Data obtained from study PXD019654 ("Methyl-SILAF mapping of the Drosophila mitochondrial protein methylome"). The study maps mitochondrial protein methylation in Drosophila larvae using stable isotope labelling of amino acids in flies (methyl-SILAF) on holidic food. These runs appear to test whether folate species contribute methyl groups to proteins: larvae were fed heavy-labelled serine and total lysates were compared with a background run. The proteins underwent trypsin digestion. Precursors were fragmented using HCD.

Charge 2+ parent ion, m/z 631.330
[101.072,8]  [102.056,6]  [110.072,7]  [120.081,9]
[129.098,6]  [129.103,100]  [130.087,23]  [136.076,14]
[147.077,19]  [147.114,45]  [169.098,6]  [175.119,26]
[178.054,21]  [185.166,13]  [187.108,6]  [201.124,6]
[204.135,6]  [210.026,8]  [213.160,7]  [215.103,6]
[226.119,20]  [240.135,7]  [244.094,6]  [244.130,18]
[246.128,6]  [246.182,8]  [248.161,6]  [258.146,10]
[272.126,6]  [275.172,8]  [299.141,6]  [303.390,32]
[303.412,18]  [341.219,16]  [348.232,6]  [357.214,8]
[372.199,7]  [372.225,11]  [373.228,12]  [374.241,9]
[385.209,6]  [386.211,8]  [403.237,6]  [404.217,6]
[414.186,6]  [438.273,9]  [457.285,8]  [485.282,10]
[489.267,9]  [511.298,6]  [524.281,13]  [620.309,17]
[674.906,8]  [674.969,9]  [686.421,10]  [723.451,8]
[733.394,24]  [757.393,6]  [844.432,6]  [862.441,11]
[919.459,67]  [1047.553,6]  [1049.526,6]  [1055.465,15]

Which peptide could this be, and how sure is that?
VDKGELMDQVK (almost certain, 99%)

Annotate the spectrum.
129.103	y1-H2O
919.459	y8
147.114	y1
733.394	y6
130.087	y1-NH3
620.309	y5
524.281	y9++
862.441	y7
374.241	y3
489.267	y4
357.214	y3-NH3
246.182	y2
101.072	imm Q
102.056	imm E
844.432	y7-H2O
215.103	b2
187.108	a2
1047.553	y9

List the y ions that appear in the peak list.
y1, y2, y3, y4, y5, y6, y7, y8 and y9.

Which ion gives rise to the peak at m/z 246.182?
m/z 246.182 is identified as y2, representing the last 2 residues (VK), charge 1+.

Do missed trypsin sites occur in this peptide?
Yes: after K3 (1 in all).